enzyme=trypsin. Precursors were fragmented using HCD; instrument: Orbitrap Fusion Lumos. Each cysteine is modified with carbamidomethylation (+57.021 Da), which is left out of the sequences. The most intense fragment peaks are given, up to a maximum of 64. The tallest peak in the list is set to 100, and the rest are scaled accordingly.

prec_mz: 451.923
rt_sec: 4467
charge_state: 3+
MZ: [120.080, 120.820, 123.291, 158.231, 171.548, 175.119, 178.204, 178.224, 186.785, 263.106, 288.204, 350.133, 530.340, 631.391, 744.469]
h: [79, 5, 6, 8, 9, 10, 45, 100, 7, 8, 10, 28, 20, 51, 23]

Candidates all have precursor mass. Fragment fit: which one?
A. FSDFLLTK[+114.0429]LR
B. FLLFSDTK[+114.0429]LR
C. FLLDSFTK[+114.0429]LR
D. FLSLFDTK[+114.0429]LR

Choice A, FSDFLLTK[+114.0429]LR. Looking at matched b and y ions, we get 6 for A, 4 for B, 4 for C and 4 for D.

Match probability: 0.99
What each peak is: 120.080 is immonium F, 175.119 is y1, 288.204 is y2, 350.133 is b3, 530.340 is y3, 631.391 is y4, 744.469 is y5